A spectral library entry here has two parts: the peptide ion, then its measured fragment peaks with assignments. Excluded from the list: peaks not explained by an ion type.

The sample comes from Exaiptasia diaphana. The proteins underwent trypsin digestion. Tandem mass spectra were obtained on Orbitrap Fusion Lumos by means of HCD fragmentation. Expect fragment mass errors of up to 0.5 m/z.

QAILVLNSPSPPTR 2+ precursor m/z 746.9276
175.09 / 37 y1
200.14 / 100 b2
276.19 / 28 y2
313.23 / 32 b3
356.23 / 48 y3-NH3
638.48 / 61 b6
855.49 / 33 y8
968.61 / 46 y9
969.57 / 32 y9+i
1067.61 / 33 y10
1180.70 / 32 y11
1181.68 / 26 y11+i
Confidence: 0.99

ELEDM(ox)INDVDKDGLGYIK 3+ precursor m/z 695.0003
129.15 / 94 y1-H2O
136.16 / 69 Imm-Y
147.14 / 53 y1
215.18 / 100 a2
612.04 / 46 y11²⁺
650.50 / 41 y6
725.57 / 55 y13²⁺
856.50 / 47 y15²⁺
921.21 / 38 y16²⁺
1008.55 / 33 y9
Confidence: 0.99

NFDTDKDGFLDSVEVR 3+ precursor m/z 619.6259
120.23 / 94 Imm-F
157.23 / 28 y1-H2O
175.22 / 54 y1
234.23 / 95 a2
262.24 / 31 b2
274.26 / 37 y2
403.26 / 41 y3
502.42 / 34 y4
589.40 / 92 y5
590.40 / 36 y5+i
704.49 / 100 y6
705.50 / 52 y6+i
798.67 / 48 y14²⁺
817.52 / 45 y7
818.48 / 29 y7+i
1021.55 / 35 y9
1136.61 / 37 y10
Confidence: 0.99